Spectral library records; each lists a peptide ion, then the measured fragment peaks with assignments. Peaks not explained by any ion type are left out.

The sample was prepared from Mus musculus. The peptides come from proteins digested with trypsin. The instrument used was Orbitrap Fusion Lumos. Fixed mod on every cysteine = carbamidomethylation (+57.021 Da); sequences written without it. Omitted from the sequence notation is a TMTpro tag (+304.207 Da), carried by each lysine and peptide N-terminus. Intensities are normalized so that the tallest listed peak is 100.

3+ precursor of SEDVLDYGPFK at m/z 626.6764
636.315|100 "b3"
451.319|68 "y1"
735.383|66 "b4"
963.493|66 "b6"
695.440|59 "y3"
598.387|57 "y2"
136.075|44 "imm Y"
752.461|25 "y4"
848.466|14 "b5"
217.133|14 "int(PF-28)"
305.214|10 "intact tag"
251.102|10 "int(DY-28)"
521.289|9 "b2"
155.081|9 "int(GP)"
392.246|8 "b1"
120.080|8 "imm F"
707.388|7 "a4"
229.118|6 "int(LD)"
678.413|5 "y3-17"
1183.577|5 "b8"
915.523|4 "y5"
1126.555|3 "b7"
245.128|3 "int(PF)"
279.097|3 "int(DY)"
945.482|3 "b6-18"
820.472|2 "a5"
1030.551|2 "y6"
618.305|2 "b3-18"
717.372|2 "b4-18"
1098.558|2 "a7"
299.697|2 "y2^2"
376.734|2 "y4^2"
328.186|1 "int(DVL)"
493.293|1 "a2"
201.123|1 "int(LD-28)"
336.118|1 "int(DYG)"
364.251|1 "a1"
1165.566|1 "b8-18"
Assignment confidence: firm